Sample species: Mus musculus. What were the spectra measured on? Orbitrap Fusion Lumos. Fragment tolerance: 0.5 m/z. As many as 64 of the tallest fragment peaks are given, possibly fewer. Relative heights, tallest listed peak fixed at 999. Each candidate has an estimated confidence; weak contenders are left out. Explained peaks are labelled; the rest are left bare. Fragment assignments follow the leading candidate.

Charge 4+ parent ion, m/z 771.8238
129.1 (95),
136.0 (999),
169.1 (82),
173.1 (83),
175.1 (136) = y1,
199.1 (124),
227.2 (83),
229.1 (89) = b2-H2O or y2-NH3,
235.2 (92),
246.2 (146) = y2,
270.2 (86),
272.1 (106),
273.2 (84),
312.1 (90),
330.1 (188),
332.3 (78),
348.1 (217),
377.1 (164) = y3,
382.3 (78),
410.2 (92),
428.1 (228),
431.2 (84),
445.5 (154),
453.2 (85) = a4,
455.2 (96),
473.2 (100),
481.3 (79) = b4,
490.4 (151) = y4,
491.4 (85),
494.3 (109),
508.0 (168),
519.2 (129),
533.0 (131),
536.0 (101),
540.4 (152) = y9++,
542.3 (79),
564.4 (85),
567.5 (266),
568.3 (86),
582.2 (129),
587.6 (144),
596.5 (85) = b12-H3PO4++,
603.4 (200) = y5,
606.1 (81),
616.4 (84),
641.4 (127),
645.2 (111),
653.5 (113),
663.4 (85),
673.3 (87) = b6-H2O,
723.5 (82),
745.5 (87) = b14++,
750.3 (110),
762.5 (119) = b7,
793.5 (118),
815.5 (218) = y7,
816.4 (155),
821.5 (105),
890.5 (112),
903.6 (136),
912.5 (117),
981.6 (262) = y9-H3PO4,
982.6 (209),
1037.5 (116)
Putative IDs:
1. DMPHPLAGS(ph)SSEEAVGGDSTPS(ph)PDLLMAR (30%)
2. DMPHPLAGSS(ph)SEEAVGGDSTPS(ph)PDLLMAR (25%)
3. DMPHPLAGSSS(ph)EEAVGGDSTPS(ph)PDLLMAR (25%)
4. DMPHPLAGSSSEEAVGGDST(ph)PS(ph)PDLLMAR (15%)
Organism: Mus musculus
Measured neutral mass: 3083.266 Da